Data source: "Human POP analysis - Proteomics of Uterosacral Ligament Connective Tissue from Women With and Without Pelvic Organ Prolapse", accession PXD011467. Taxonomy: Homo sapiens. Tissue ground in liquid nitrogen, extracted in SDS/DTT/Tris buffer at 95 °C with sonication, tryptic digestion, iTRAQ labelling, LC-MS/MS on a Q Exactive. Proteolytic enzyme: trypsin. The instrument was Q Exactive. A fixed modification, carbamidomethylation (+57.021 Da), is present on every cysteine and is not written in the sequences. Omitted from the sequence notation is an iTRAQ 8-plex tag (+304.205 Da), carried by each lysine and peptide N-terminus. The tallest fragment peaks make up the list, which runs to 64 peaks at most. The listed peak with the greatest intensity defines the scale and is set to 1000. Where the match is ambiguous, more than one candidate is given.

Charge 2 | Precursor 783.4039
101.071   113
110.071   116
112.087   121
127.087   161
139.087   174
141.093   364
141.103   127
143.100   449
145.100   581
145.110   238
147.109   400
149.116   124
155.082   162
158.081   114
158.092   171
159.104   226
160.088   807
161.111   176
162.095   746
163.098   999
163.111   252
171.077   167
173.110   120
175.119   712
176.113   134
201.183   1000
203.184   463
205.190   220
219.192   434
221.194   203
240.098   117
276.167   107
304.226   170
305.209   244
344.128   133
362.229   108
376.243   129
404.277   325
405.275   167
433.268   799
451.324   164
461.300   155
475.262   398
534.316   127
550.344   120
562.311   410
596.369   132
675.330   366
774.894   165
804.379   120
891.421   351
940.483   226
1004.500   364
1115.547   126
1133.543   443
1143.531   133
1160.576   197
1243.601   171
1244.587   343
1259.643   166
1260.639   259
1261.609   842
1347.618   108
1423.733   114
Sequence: QELSEAEQATR
Estimated confidence: almost certain
Runners-up: none
PTMs: only the fixed ones
Explained intensity: 28%
Organism: Homo sapiens
Precursor neutral mass: 1564.793 Da
Fragment annotation:
- b1, 433.268
- y1, 175.119
- y10, 1133.543
- b2, 562.311
- y4, 475.262
- y6, 675.330
- y9, 1004.500
- y8, 891.421
- y1-NH3, 158.092
- a1, 405.275
- p-NH3++, 774.894
- a2, 534.316
- y10-H2O, 1115.547
- Imm-R-NH3, 112.087
- y7, 804.379
- Imm-Q, 101.071
- y2, 276.167